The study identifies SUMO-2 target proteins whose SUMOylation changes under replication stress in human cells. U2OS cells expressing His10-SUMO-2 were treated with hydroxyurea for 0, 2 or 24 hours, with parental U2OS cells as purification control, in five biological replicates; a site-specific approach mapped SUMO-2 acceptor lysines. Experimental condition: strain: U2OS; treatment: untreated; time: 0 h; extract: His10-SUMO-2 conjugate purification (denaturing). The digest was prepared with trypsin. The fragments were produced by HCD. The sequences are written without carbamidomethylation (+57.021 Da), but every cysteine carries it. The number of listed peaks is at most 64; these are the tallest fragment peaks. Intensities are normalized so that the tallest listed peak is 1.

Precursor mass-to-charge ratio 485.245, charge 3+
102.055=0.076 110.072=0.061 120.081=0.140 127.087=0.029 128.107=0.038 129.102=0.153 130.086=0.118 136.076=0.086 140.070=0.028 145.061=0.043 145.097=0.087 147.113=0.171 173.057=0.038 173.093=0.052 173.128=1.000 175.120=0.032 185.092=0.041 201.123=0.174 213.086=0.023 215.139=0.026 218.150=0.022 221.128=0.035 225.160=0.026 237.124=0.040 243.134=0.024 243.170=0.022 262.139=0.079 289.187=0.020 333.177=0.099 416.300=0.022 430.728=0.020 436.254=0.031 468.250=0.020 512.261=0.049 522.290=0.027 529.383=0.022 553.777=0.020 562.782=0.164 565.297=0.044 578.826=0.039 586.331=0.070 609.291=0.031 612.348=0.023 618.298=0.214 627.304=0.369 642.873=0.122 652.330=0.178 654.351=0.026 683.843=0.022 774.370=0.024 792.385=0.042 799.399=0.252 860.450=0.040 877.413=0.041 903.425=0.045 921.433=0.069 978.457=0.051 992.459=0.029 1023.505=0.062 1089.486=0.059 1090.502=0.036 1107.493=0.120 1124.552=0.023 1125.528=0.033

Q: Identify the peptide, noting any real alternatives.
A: SLETYERLEADK (secure, 99%)

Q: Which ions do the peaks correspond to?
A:
102.06	immonium E
129.10	y1-H2O
130.09	y1-NH3
136.08	immonium Y
147.11	y1
173.13	a2
201.12	b2
215.14	int(LE-CO)
243.13	int(LE)
262.14	y2
333.18	y3
430.73	y7(2+)
512.26	y8(2+)
553.78	y9-H2O(2+)
562.78	y9(2+)
618.30	y10-H2O(2+)
627.30	y10(2+)
683.84	y11(2+)
860.45	y7
1023.51	y8
1124.55	y9

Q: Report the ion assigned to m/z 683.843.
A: Ion y11(2+) is the peak at m/z 683.843: the last 11 residues (LETYERLEADK), charge 2+.

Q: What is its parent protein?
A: Vacuolar protein sorting-associated protein 72 homolog (VPS72, Q15906), residues 186 to 197.